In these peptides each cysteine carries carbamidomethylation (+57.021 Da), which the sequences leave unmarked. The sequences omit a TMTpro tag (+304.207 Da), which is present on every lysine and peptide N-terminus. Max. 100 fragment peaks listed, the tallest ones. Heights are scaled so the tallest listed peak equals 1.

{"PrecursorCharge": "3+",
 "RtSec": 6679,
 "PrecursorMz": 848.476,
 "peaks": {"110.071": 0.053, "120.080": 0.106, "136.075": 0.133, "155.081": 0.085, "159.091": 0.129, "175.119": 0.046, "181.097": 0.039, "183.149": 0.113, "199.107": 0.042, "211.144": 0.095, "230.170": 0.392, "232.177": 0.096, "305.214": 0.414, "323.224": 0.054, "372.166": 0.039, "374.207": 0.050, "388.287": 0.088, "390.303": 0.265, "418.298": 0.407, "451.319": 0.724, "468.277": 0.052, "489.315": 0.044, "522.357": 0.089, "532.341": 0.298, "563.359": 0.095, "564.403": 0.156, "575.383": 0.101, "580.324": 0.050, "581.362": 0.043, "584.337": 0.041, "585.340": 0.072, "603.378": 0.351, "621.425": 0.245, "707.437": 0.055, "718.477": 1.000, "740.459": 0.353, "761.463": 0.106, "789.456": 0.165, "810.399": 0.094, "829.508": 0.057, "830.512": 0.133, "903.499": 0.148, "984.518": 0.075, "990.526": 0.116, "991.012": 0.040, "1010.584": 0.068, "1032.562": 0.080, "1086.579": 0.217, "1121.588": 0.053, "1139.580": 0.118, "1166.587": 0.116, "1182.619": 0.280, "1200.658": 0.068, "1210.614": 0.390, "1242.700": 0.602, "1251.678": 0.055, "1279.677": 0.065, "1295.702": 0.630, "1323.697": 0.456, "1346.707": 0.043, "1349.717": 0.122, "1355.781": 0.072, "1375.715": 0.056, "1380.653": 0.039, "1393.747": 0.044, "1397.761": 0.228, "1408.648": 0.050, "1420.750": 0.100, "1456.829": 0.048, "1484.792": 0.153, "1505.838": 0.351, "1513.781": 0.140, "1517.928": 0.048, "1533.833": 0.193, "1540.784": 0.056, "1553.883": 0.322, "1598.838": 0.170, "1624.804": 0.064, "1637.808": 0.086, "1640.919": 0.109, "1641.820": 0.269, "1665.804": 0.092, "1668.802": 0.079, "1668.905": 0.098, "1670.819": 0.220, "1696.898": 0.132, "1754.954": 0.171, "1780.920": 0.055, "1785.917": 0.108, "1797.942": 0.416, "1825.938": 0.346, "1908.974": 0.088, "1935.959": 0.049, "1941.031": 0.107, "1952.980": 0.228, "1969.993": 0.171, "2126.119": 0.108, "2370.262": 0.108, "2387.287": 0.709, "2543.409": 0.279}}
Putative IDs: unknown

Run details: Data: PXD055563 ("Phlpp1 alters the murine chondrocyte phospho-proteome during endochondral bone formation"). The sample derives from Mus musculus. Experimental condition: material: chondrocytes; extract: total protein (unenriched); fraction: 04. The proteins were cleaved with trypsin. Mass spectrometer: Orbitrap Fusion Lumos.